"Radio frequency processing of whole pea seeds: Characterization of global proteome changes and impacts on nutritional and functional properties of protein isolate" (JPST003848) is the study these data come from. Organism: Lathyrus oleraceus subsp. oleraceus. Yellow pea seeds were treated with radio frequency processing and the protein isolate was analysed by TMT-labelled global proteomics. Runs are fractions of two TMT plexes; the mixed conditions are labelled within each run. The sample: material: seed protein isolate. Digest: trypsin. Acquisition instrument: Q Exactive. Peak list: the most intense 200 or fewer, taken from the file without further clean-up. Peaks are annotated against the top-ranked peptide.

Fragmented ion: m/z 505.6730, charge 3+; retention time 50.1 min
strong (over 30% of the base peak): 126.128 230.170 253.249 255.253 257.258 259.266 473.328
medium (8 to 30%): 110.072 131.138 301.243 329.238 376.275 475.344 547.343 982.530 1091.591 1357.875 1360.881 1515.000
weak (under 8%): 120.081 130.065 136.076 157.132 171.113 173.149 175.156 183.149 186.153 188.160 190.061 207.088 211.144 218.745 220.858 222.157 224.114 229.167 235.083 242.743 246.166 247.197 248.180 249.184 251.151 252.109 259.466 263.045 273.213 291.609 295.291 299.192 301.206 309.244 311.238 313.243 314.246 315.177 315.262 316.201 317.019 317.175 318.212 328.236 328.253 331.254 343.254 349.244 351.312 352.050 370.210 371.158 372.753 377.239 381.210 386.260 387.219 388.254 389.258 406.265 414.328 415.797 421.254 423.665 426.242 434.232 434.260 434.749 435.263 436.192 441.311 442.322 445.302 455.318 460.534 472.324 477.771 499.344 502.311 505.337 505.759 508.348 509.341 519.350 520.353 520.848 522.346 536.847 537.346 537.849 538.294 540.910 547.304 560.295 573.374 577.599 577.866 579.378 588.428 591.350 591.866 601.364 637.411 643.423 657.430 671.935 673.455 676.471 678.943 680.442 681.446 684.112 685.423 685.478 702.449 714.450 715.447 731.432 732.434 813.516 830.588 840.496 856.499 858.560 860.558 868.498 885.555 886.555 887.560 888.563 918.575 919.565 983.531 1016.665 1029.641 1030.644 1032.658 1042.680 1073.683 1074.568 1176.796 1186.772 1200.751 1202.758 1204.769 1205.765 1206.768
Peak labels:
230.170,whole tag
126.128,tag reporter
473.328,y2+
1515.000,precursor+
131.138,tag reporter
376.275,y1+
329.238,b1+
301.243,a1+
1186.772,y6+
442.322,b2+
499.344,b3+
1042.680,b5+
537.346,y5++
657.430,a4+
685.423,b4+
455.318,y2-H2O+
1016.665,y4+
415.797,y3++
1073.683,y5+
830.588,y3+
414.328,a2+
537.849,y5++ iso1
ID: (+229.16)-VLGWK(+229.16)PK(+229.16)
ID confidence: 0.90
Lower-ranked matches: none found
PTMs: a TMT 6/10/11-plex tag on the N-terminus, a TMT 6/10/11-plex tag on K5 and a TMT 6/10/11-plex tag on K7
Elemental formula: C65[13C]12H126N13[15N]3O14
Calculated monoisotopic mass: 1513.9953 Da
Mass error: +1.2 ppm
Intensity explained: 32%
Backbone bonds with an ion: 6 of 6
Protein: GDP-mannose 4,6-dehydratase (KIW84_024501, A0A9D4YLQ8)
Residues: 325-331
Organism: Pisum sativum
Precursor neutral mass: 1513.997 Da